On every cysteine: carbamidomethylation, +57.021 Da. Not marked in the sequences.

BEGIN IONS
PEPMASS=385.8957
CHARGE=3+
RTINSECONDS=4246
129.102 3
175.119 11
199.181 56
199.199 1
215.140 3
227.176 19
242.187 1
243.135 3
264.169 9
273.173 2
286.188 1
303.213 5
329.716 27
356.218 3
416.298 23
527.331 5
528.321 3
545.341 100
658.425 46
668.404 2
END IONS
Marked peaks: y1+ (175.119); y3+ (416.298); y4+ (545.341); y4++ (273.173); y5+ (658.425); y5++ (329.716); y4-H2O+ (527.331); y4-H2O++ (264.169); internal LE-CO (215.140); internal KL (242.187); internal LE (243.135)
First choice: EPSIALEKLR
Estimated confidence: 85%
Chemical formula: C51H90N14O16
Calculated monoisotopic mass: 1154.6659 Da
Mass error: -0.6 ppm
Intensity explained: 71%
Bonds covered: 4 of 9
Source protein: TBC1 domain family member 13 (TBC1D13, Q9NVG8)
Residues whose order the peaks leave open: E1-A5, K8-L9

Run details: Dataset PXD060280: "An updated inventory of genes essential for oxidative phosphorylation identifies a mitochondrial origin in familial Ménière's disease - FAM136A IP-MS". Taxon: Homo sapiens. Digestion: trypsin. The mass spectrometer used was Orbitrap Exploris 480, with HCD as the fragmentation method.